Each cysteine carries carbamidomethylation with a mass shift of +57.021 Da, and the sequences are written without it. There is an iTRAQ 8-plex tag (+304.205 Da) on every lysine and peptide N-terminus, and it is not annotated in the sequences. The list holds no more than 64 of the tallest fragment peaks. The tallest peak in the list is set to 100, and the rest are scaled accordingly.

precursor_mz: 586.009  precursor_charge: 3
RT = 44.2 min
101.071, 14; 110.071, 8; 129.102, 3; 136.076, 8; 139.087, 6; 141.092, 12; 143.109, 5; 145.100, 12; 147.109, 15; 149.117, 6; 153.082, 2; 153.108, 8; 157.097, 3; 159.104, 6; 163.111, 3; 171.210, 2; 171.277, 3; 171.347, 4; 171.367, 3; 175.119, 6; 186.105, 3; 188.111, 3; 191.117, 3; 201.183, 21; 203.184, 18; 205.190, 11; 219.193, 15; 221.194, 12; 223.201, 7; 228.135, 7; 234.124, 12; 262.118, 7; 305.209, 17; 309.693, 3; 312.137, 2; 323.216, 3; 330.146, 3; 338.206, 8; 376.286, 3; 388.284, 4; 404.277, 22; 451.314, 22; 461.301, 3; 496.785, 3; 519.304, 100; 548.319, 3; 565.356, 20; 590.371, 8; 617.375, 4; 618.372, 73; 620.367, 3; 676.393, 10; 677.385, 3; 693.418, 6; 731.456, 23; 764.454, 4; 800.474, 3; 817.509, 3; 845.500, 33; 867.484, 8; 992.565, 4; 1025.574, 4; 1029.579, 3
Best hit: VDVINFAQNK
Estimated probability: 99%
Other possibilities: nothing close
Mods: only the fixed ones; Monoisotopic mass: 1755.0140 Da; Bonds covered: 9 of 9; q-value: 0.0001; Residues whose order the peaks leave open: none
Assigned peaks:
101.071, 14 = imm Q; 110.071, 8 = unassigned; 129.102, 3 = unassigned; 136.076, 8 = unassigned; 139.087, 6 = unassigned; 141.092, 12 = unassigned; 143.109, 5 = unassigned; 145.100, 12 = unassigned; 147.109, 15 = unassigned; 149.117, 6 = unassigned; 153.082, 2 = unassigned; 153.108, 8 = unassigned; 157.097, 3 = unassigned; 159.104, 6 = unassigned; 163.111, 3 = unassigned; 171.210, 2 = unassigned; 171.277, 3 = unassigned; 171.347, 4 = unassigned; 171.367, 3 = unassigned; 175.119, 6 = unassigned; 186.105, 3 = unassigned; 188.111, 3 = unassigned; 191.117, 3 = unassigned; 201.183, 21 = unassigned; 203.184, 18 = unassigned; 205.190, 11 = unassigned; 219.193, 15 = unassigned; 221.194, 12 = unassigned; 223.201, 7 = unassigned; 228.135, 7 = int IN; 234.124, 12 = int NF-CO; 262.118, 7 = int NF; 305.209, 17 = cleaved tag; 309.693, 3 = unassigned; 312.137, 2 = unassigned; 323.216, 3 = unassigned; 330.146, 3 = unassigned; 338.206, 8 = unassigned; 376.286, 3 = a1+; 388.284, 4 = unassigned; 404.277, 22 = b1+; 451.314, 22 = y1+; 461.301, 3 = unassigned; 496.785, 3 = unassigned; 519.304, 100 = b2+; 548.319, 3 = unassigned; 565.356, 20 = y2+; 590.371, 8 = a3+; 617.375, 4 = unassigned; 618.372, 73 = b3+; 620.367, 3 = unassigned; 676.393, 10 = y3-NH3+; 677.385, 3 = unassigned; 693.418, 6 = y3+; 731.456, 23 = b4+; 764.454, 4 = y4+; 800.474, 3 = unassigned; 817.509, 3 = a5+; 845.500, 33 = b5+; 867.484, 8 = unassigned; 992.565, 4 = b6+; 1025.574, 4 = y6+; 1029.579, 3 = unassigned

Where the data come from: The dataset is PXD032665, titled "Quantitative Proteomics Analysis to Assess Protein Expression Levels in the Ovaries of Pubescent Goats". The sample is from Capra hircus. Conditions of this sample: strain: Anhui white goat; material: ovary; itraq mix: prepubertal and pubertal ovaries. The peptides result from digestion with trypsin. The instrument was Q Exactive HF.